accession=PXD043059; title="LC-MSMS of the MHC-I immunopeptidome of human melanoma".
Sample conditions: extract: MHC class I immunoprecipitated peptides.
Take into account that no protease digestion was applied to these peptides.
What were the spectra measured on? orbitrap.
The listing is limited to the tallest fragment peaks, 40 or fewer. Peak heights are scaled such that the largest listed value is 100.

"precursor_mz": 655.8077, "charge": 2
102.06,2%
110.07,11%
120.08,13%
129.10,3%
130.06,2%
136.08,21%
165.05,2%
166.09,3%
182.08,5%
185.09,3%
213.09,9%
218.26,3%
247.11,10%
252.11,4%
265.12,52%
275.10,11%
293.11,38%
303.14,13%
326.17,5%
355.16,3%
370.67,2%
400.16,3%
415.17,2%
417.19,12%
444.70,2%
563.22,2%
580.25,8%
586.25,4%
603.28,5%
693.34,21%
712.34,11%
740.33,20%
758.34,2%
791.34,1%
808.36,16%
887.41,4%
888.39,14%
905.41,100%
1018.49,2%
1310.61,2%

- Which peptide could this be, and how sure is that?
  EYIPDLYNHF (prob. 99%)

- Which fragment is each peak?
  905.41 y7, 265.12 a2, 293.11 b2, 693.34 y5, 136.08 imm. Y, 740.33 internal-PDLYNH, 808.36 y6, 888.39 y7-NH3, 120.08 imm. F, 303.14 y2, 417.19 y3, 110.07 imm. H, 275.10 b2-H2O, 213.09 internal-PD, 580.25 y4, 326.17 internal-IPD, 603.28 internal-PDLYN, 887.41 y7-H2O, 252.11 internal-NH, 166.09 y1, 185.09 internal-PD-CO, 400.16 y3-NH3, 563.22 y4-NH3, 1310.61 precursor, 444.70 y7-NH3(2+), 415.17 internal-YNH, 102.06 a1, 1018.49 y8, 791.34 y6-NH3

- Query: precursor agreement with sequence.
  Since the calculated m/z is 655.8062, the error works out to +2.2 ppm.

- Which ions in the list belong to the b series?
  b2.

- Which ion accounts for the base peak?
  That's y7 at m/z 905.41, in other words the last 7 residues (PDLYNHF), charge 1+.

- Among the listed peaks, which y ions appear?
  y1, y2, y3, y4, y5, y6, y7 and y8.